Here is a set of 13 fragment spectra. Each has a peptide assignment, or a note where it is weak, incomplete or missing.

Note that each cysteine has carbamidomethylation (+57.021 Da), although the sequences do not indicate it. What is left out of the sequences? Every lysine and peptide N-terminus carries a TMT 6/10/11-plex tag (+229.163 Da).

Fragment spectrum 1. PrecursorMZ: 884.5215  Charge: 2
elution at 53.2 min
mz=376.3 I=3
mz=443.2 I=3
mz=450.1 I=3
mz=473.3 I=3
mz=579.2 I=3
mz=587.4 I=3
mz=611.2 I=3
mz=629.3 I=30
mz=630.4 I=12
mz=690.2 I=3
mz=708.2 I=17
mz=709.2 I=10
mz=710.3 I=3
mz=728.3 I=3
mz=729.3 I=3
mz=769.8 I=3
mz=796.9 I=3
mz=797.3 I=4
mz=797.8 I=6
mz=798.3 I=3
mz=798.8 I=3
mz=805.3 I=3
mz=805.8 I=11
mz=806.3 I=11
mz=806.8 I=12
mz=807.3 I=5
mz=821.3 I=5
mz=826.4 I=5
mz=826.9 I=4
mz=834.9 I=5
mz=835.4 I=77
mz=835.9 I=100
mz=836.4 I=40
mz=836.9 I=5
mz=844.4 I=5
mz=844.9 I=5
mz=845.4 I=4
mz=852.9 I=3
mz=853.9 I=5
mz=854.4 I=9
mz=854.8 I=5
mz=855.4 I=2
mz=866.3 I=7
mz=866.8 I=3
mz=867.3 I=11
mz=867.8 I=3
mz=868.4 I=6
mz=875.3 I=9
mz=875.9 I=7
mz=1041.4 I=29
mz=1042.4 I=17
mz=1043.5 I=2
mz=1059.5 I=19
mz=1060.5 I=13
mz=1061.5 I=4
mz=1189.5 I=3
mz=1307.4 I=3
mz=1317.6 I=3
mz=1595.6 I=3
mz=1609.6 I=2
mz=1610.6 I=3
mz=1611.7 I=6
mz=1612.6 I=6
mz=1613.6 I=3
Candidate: KKDEEFQR picked at isotope +1 (prob. 70%); else another sequence or form (prob. 30%)
Fragment assignments:
450.1,y3
579.2,y4
587.4,b1
690.2,y5-H2O
708.2,y5
805.3,y6-H2O
806.3,y6-NH3
875.3,p-H2O^2
1059.5,b3
1060.5,b3 isotope

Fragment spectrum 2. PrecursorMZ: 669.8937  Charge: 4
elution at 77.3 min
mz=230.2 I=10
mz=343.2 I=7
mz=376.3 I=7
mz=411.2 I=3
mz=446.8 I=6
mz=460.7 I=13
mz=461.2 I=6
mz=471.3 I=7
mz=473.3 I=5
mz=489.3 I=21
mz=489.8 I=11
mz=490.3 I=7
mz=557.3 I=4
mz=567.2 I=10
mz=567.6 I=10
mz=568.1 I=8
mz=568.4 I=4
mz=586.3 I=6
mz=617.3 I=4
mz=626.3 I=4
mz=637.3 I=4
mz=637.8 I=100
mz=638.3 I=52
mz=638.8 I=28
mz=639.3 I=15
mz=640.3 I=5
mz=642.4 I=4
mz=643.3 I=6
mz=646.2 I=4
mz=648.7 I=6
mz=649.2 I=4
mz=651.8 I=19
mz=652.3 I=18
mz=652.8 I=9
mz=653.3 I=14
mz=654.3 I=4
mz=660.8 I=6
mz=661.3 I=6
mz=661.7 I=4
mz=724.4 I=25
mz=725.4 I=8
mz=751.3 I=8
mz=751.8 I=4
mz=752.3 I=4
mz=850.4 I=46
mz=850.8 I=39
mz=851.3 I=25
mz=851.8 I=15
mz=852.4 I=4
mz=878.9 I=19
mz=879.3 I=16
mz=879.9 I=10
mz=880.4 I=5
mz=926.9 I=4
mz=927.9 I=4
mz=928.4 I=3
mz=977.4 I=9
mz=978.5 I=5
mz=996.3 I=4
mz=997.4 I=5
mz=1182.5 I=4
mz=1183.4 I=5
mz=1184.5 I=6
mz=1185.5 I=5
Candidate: VAAPVGPVGPTPTVLPMGAPVPR(me)PR (prob. 25%); else another sequence or form (prob. 75%)
Fragment assignments:
460.7,b8^2
471.3,b3
567.6,y16^3
638.3,y5
651.8,y19^3
652.3,y12^2
724.4,b6
725.4,b6 isotope
751.3,y14^2
850.4,y16^2
878.9,y17^2
928.4,y18^2
977.4,b9 or y9-NH3

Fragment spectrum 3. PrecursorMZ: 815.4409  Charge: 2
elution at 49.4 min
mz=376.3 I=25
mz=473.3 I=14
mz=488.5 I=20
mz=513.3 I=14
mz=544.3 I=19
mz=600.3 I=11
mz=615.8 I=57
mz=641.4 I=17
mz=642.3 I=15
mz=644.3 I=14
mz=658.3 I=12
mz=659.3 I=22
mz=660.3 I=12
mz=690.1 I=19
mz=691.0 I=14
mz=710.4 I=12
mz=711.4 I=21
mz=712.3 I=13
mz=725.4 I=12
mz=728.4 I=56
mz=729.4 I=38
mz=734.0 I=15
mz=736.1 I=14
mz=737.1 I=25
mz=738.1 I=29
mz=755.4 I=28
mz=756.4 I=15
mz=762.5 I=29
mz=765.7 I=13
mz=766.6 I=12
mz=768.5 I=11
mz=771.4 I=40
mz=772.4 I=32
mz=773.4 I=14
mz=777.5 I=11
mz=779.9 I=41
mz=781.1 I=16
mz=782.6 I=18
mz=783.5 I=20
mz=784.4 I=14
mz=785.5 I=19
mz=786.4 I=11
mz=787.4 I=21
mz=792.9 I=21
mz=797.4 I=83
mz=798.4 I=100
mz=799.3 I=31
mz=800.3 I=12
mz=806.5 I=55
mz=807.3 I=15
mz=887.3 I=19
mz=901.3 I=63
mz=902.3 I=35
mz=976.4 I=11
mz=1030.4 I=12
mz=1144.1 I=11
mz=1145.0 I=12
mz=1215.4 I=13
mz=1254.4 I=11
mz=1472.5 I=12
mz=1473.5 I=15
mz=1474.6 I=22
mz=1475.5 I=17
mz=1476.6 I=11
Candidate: TIGNNGDQSHK picked at isotope +1 (prob. 98%)
Mods: only the fixed ones | Chemical formula: C62[13C]8H115N19[15N]2O23 | From protein: Dehydrogenase/reductase SDR family member 7 (DHRS7, Q9Y394) | Organism: Homo sapiens
Fragment assignments:
376.3,y1
473.3,a3
513.3,y2
600.3,y3
710.4,y4-H2O
711.4,b5-H2O or y4-NH3
728.4,y4
768.5,b6-H2O
901.3,b7
902.3,b7 isotope

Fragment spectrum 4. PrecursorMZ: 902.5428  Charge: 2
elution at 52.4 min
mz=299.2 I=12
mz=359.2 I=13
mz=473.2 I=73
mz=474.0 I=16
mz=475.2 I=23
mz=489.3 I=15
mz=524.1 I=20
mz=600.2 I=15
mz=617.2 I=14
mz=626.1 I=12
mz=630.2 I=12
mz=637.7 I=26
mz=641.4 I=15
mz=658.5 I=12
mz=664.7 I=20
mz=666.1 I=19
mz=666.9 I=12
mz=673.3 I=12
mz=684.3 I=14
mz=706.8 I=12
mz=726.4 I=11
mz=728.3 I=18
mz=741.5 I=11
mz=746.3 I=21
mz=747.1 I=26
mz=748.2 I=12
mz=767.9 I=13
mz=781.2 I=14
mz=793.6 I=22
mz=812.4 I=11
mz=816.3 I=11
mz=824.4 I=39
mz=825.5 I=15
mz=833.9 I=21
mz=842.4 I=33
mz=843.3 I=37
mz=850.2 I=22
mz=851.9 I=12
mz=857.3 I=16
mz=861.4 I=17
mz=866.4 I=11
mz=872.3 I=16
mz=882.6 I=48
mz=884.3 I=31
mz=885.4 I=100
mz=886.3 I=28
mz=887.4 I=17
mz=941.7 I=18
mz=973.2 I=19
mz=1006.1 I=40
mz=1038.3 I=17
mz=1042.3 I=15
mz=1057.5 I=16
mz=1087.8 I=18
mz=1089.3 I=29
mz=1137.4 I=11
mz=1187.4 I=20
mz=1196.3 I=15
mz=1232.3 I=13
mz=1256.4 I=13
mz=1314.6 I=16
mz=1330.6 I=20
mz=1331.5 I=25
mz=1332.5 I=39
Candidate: QMQENLKPK picked at isotope +1 (prob. 95%)
Mods: only the fixed ones | Chemical formula: C71[13C]12H142N17[15N]3O21S
Fragment assignments:
359.2,y1-NH3
473.2,y2
489.3,b2
600.2,b3-NH3
617.2,b3
728.3,b4-H2O
746.3,b4
812.4,y3-H2O
843.3,b5-NH3
973.2,b6
1057.5,y5
1314.6,y7
1330.6,b7

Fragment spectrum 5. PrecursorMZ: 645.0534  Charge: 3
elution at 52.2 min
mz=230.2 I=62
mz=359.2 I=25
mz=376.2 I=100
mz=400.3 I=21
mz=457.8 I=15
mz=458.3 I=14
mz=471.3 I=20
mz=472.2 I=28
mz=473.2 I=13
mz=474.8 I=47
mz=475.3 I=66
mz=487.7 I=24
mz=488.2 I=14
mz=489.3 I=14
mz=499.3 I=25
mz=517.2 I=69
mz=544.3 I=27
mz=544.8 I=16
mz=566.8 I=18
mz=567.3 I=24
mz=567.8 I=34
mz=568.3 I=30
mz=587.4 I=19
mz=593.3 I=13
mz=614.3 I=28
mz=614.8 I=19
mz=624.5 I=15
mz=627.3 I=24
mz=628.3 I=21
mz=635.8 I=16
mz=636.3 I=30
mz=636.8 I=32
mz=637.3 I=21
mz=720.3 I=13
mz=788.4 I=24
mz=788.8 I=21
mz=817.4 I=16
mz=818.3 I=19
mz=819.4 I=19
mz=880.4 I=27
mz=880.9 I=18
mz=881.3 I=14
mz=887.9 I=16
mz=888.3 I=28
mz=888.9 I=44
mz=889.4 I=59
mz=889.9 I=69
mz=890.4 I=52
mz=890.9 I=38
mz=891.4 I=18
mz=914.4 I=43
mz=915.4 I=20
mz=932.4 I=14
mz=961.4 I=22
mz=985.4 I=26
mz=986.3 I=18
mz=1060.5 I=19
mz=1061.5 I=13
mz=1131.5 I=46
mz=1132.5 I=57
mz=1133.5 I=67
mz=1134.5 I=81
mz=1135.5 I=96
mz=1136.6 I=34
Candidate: QTLLDMIARERK picked at isotope +1 (prob. 98%)
Mods: only the fixed ones | Chemical formula: C78[13C]8H152N22[15N]2O23S
Fragment assignments:
359.2,y1-NH3
376.2,y1
544.3,a3
566.8,y7^2
624.5,y8^2
627.3,b9-H2O^2
636.8,b9^2
788.4,y11^2
817.4,y4
888.3,y5
1132.5,y7

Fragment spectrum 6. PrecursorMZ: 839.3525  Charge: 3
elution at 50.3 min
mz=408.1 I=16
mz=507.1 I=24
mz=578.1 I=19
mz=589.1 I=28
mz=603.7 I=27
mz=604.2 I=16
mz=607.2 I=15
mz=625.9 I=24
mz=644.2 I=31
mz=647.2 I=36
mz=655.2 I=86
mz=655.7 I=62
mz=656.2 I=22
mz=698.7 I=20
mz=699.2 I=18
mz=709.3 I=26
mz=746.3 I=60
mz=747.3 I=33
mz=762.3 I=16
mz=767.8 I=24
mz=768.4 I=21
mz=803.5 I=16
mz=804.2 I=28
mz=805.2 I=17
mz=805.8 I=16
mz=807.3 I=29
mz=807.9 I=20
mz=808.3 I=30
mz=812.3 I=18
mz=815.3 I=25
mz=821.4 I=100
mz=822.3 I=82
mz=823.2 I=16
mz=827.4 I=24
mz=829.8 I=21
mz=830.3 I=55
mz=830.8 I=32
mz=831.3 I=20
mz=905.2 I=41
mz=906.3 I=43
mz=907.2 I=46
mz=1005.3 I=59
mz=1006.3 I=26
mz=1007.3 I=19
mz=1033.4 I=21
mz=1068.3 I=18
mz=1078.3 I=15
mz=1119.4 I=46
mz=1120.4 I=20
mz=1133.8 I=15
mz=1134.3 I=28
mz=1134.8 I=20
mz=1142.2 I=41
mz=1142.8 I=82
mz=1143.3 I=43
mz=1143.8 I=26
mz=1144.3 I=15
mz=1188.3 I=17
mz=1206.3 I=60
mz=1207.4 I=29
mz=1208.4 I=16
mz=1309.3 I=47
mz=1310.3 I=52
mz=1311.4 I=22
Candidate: CEQVCVNSPGSYTCHCDGR picked at isotope +1 (prob. 99%)
Mods: only the fixed ones | Chemical formula: C96[13C]4H156N31[15N]O36S4 | From protein: Growth arrest-specific protein 6 (GAS6, Q14393) | Organism: Homo sapiens
Fragment assignments:
507.1,y4
578.1,y9^2
607.2,y10^2
644.2,y5
647.2,b3
655.2,y11^2
698.7,y12^2
746.3,b4
747.3,b4 isotope
804.2,y6
905.2,y7
906.3,b5
1005.3,b6
1006.3,b6 isotope
1068.3,y8
1119.4,b7
1120.4,b7 isotope
1142.8,b17^2
1206.3,b8
1207.4,b8 isotope
1309.3,y11

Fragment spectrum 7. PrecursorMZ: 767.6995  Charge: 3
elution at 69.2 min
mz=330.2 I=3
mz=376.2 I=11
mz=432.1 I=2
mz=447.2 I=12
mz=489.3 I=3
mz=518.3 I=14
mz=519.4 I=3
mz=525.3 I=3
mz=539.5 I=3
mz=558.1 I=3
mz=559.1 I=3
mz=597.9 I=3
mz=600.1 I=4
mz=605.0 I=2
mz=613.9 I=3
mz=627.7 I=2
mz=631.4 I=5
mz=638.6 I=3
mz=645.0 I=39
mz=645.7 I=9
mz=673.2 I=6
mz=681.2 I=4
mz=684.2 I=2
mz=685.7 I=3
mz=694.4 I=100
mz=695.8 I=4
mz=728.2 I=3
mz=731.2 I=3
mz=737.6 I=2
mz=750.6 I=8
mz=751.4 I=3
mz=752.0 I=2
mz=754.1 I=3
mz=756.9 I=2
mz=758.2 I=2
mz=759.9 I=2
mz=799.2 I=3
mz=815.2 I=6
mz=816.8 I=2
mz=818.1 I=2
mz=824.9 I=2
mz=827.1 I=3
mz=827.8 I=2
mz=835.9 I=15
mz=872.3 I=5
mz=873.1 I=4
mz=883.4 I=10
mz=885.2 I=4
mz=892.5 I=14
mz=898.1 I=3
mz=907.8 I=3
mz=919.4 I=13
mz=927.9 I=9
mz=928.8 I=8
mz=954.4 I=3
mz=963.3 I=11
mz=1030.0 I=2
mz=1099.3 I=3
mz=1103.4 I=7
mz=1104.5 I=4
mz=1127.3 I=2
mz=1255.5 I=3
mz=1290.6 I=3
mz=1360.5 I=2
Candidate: no reliable match

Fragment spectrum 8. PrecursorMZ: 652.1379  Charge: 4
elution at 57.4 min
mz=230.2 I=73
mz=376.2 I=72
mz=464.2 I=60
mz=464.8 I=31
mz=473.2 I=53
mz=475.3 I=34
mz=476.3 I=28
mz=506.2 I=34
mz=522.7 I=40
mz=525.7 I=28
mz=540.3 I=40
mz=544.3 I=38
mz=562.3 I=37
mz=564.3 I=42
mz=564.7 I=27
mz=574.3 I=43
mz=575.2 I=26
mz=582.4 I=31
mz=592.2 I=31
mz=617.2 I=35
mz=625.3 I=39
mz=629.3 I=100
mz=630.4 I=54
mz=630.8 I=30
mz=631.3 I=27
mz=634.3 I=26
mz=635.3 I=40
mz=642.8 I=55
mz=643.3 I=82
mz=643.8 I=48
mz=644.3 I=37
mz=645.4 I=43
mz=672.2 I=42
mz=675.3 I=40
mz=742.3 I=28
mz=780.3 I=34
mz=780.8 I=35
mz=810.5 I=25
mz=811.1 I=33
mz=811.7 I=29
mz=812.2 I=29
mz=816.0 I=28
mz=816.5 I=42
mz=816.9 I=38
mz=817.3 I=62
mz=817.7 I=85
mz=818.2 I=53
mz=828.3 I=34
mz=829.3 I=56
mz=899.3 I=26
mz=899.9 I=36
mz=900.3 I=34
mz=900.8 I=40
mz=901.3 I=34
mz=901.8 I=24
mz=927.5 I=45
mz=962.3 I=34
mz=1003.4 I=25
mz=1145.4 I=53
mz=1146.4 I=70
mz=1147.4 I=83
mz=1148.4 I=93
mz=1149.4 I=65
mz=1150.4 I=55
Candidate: unassigned

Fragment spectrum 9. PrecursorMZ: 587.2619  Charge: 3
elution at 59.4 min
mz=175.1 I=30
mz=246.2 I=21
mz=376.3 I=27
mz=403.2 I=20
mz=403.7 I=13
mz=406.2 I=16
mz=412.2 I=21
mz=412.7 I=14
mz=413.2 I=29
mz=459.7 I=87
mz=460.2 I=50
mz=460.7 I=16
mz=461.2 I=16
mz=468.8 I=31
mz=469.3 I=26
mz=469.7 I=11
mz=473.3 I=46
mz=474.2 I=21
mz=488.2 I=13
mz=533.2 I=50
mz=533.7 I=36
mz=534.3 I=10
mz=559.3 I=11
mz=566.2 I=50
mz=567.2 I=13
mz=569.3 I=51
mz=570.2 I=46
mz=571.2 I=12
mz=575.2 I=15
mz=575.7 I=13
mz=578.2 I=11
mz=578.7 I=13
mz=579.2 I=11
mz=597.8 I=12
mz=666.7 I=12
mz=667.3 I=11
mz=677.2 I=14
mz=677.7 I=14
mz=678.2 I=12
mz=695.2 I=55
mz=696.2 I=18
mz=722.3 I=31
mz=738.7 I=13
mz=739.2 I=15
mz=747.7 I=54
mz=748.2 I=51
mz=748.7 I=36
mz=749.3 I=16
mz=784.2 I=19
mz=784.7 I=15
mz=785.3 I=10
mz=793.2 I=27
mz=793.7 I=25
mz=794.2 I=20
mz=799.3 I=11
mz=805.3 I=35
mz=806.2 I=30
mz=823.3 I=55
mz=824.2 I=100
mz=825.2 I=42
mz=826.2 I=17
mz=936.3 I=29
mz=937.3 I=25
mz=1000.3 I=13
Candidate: no confident match

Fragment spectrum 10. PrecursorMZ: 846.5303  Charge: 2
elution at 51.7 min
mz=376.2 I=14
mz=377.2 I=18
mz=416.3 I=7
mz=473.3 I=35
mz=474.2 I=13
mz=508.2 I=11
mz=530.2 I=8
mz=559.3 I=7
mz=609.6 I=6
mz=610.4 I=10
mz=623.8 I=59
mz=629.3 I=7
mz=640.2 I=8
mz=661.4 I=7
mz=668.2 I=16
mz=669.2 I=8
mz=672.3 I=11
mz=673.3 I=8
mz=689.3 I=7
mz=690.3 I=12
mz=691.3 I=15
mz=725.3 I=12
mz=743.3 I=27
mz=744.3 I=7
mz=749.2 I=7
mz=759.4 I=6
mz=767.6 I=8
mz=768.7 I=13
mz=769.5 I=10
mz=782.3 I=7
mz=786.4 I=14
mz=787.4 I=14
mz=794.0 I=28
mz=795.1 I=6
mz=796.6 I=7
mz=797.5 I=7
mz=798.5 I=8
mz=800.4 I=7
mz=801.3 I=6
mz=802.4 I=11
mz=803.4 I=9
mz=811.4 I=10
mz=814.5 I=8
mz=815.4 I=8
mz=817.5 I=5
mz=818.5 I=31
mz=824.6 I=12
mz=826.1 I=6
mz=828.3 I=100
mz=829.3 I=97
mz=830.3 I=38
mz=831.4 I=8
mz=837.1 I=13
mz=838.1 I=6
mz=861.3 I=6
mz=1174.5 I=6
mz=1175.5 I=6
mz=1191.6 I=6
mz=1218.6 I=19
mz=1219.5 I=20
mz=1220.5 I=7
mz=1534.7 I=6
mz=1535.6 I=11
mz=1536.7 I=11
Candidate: TSVCALKPK picked at isotope +1 (prob. 50%); else another sequence or form (prob. 50%)
Fragment assignments:
376.2,y1
473.3,y2
474.2,y2 isotope
508.2,y5^2
837.1,p-H2O^2
861.3,b6
1174.5,y6
1218.6,b7

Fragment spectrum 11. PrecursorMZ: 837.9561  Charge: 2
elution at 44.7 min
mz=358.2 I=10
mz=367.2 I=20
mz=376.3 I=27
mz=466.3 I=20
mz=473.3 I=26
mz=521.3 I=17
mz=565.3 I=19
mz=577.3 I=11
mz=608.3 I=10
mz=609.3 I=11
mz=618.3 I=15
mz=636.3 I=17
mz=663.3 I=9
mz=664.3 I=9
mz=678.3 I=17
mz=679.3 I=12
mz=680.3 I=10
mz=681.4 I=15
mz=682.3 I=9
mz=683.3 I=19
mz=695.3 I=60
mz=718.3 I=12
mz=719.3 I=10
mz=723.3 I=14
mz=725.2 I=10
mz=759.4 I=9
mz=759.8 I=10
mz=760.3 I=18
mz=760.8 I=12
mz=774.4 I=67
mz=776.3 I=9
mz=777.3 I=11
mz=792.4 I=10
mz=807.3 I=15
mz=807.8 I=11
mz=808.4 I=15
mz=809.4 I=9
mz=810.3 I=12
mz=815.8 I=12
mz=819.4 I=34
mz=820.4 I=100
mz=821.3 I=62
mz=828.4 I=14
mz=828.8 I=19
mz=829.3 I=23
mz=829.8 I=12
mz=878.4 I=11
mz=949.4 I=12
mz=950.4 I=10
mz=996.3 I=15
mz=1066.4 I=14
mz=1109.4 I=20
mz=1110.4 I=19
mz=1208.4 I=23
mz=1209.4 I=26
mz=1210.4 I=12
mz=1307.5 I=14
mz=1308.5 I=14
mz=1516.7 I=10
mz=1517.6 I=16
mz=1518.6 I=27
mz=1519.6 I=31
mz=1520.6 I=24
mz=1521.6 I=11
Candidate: HVVCAAETGSGK picked at isotope +1 (prob. 99%)
Mods: only the fixed ones | Chemical formula: C65[13C]8H122N18[15N]2O22S | From protein: Probable ATP-dependent RNA helicase DDX28 (DDX28, Q9NUL7) | Organism: Homo sapiens
Fragment assignments:
358.2,y1-H2O
367.2,b1
376.3,y1
466.3,b2
565.3,b3
577.3,y4
678.3,y5
725.2,b4
807.3,y6
828.4,p-H2O^2
878.4,y7
949.4,y8
996.3,b7
1109.4,y9

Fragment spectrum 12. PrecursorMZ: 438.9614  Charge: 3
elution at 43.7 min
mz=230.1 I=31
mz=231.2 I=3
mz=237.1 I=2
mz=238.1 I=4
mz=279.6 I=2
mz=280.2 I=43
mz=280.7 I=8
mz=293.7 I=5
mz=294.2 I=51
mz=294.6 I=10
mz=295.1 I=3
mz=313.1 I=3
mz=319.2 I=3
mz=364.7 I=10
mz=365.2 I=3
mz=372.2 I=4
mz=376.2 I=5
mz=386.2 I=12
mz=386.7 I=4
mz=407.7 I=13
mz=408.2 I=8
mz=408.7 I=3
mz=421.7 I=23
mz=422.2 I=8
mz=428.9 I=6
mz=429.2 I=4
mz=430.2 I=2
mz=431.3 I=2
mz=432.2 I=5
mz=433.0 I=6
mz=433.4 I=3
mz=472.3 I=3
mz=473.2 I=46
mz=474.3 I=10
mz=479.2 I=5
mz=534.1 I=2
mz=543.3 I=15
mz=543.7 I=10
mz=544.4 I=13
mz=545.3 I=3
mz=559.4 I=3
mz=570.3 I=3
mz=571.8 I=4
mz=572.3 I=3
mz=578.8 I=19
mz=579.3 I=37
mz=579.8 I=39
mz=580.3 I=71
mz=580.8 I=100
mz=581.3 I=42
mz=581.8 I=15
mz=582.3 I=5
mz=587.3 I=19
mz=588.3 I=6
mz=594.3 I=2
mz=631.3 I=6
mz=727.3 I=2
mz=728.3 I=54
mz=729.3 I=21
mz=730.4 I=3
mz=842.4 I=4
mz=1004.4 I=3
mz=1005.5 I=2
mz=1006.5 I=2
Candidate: RSLRVPK picked at isotope +1 (prob. 20%); else RRVSLPK picked at isotope +1 (prob. 15%); else another sequence or form (prob. 65%)
More than one peptide fits the precursor and some of the fragments.
Fragment assignments under the best match:
294.2,b3^2
364.7,y4^2
376.2,y1
386.2,b1
421.7,y5^2 or b5^2
473.2,y2 or b2
572.3,y3
728.3,y4
729.3,y4 isotope

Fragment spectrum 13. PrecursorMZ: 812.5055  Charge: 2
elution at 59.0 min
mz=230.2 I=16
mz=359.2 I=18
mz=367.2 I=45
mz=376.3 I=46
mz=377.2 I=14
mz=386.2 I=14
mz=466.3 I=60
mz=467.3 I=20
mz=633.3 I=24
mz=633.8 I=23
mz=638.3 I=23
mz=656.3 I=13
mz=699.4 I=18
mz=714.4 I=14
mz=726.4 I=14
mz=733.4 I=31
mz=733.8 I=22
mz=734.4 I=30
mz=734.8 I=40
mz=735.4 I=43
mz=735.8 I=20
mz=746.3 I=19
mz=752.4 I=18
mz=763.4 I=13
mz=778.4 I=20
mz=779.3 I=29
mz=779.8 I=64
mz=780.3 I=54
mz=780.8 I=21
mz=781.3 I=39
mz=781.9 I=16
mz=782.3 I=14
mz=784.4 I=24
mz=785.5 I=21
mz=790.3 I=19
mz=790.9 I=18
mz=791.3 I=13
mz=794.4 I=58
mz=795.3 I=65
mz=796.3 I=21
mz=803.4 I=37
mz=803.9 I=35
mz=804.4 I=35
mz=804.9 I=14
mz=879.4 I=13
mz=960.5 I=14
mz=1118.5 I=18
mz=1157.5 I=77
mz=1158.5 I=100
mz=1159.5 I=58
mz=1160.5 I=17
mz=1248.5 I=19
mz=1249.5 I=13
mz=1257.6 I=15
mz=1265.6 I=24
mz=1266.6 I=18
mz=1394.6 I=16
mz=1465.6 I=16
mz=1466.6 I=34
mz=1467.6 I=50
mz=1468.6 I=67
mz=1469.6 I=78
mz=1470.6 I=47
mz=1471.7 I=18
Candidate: HVPLSGSQIVK picked at isotope +1 (prob. 50%); else M(ox)SKGSLGIK (prob. 25%); else another sequence or form (prob. 25%)
More than one peptide fits the precursor and some of the fragments.
Fragment assignments under the best match:
359.2,y1-NH3
367.2,b1
376.3,y1
377.2,y1 isotope
466.3,b2
467.3,b2 isotope
699.4,y4-NH3
763.4,b5
1157.5,y9

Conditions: The study's record names Homo sapiens and Bos taurus. The study maps C-terminal cyclic imide post-translational modifications in proteins and tests whether the E3 ligase adaptor cereblon recognises them as degrons. Proteomes of tissues (red blood cells, bovine lens) and human cell lines were profiled by TMT-labelled quantitative proteomics to see how cereblon regulates these modifications globally. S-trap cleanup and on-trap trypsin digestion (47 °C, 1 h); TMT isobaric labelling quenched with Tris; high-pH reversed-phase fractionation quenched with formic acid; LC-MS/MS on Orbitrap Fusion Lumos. Conditions of this sample: strain: MM.1S; material: cells. Proteolytic enzyme: trypsin. For these measurements the instrument was Orbitrap Fusion Lumos and fragmentation was done by CID. Low-resolution MS/MS; allow 0.5 m/z on fragment masses.